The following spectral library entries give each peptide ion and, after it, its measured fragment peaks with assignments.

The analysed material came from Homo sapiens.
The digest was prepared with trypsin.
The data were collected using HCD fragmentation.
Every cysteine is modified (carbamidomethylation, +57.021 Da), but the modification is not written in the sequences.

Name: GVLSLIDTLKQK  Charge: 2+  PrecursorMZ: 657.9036
129.10 <61.0%> [a2]; 130.09 <10.6%> [y1-NH3]; 147.11 <19.9%> [y1]; 157.10 <29.2%> [b2]; 173.13 <11.8%> [internal-LS-CO];
185.17 <6.9%>; 201.12 <24.1%> [internal-LS]; 208.98 <19.1%>; 225.12 <5.9%>; 225.16 <14.2%>;
240.13 <6.6%>; 257.16 <11.9%> [y2-H2O]; 258.14 <16.8%> [y2-NH3]; 270.18 <28.8%> [b3]; 275.17 <14.6%> [y2];
296.20 <11.5%> [internal-LSL-H2O]; 312.16 <5.8%> [internal-IDT-H2O]; 314.21 <6.2%> [internal-LSL]; 322.02 <37.2%>; 329.22 <5.4%> [a4];
330.17 <6.1%> [internal-IDT]; 339.20 <47.4%> [b4-H2O]; 353.22 <5.9%>; 357.21 <25.5%> [b4]; 403.27 <21.9%> [y3];
423.26 <6.3%> [y7++]; 435.11 <51.1%>; 441.76 <18.3%>; 442.31 <9.8%> [a5]; 443.25 <6.2%> [internal-LIDT];
452.29 <21.3%> [b5-H2O]; 470.30 <11.8%> [b5]; 479.80 <9.3%> [y8++]; 498.30 <28.3%>; 516.35 <9.6%> [y4];
523.32 <32.7%> [y9++]; 534.18 <9.8%>; 556.31 <38.3%>; 569.80 <6.2%>; 570.85 <5.7%> [y10-H2O++];
571.35 <9.1%> [y10-NH3++]; 579.86 <46.2%> [y10++]; 617.40 <28.4%> [y5]; 648.90 <5.7%> [precursor-H2O++]; 649.40 <6.8%> [precursor-H2O++ isotope];
655.35 <8.6%>; 699.40 <9.7%>; 712.41 <21.4%>; 715.40 <5.9%> [y6-NH3]; 732.43 <65.0%> [y6];
761.31 <31.2%>; 765.44 <8.0%>; 766.42 <13.2%>; 783.45 <100.0%>; 845.51 <97.8%> [y7];
865.48 <10.1%>; 882.52 <73.9%>; 899.52 <6.5%>; 958.59 <38.0%> [y8]; 995.60 <21.5%>;
1042.45 <10.2%>; 1045.63 <81.6%> [y9]; 1158.71 <20.7%> [y10]; 1170.51 <13.4%>
Estimated confidence: 99%